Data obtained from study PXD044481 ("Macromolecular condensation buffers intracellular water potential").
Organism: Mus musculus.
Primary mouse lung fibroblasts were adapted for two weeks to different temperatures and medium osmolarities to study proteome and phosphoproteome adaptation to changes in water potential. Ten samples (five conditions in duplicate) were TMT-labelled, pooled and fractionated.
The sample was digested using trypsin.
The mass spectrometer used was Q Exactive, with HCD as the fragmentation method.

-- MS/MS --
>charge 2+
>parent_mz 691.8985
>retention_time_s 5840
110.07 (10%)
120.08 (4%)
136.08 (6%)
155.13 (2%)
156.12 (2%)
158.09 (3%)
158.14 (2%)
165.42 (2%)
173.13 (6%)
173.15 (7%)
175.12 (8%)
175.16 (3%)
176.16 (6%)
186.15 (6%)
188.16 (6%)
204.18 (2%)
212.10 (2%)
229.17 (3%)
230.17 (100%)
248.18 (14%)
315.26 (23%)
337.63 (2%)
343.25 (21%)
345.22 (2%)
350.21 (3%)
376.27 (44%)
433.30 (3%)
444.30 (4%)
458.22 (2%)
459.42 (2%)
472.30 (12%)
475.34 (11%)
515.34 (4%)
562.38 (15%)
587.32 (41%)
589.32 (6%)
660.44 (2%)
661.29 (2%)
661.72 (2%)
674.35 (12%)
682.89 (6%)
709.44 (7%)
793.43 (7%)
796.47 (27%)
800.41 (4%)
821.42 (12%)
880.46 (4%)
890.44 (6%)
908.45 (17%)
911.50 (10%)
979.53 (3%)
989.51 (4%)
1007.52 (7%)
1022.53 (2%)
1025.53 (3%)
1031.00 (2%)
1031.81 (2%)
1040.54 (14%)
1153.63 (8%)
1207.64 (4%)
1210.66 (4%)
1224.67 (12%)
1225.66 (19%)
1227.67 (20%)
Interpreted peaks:
y1 +K[TMT6plex]: 376.27
y2 +V: 475.34
y3 +S: 562.38
y4 +F: 709.44
y5 +S: 796.47
y6 +D: 911.50
y7 +E: 1040.54
b1 +[TMT6plex]-I: 343.25
b2 +E: 472.30
b3 +D: 587.32
b4 +S: 674.35
b5 +F: 821.42
b6 +S: 908.45
b7 +V: 1007.52
y7-H2O: 1022.53
b6-H2O: 890.44
b7-H2O: 989.51
a1: 315.26
a2: 444.30
a5: 793.43
a6: 880.46
a7: 979.53
prec-H2O 2+: 682.89
Imm-F: 120.08
cleaved tag: 230.17
First choice: [TMT6plex]-IEDSFSVK[TMT6plex]
Assignment confidence: 99%
Modifications: a TMT 6/10/11-plex tag on the N-terminus and a TMT 6/10/11-plex tag on K8
Chemical formula: C57[13C]8H105N11[15N]2O19
Monoisotopic mass: 1381.7859 Da
Bonds covered: 7 of 7
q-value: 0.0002
Organism: Bos taurus
Observed mass: 1381.782 Da
Stretches of unproven order: none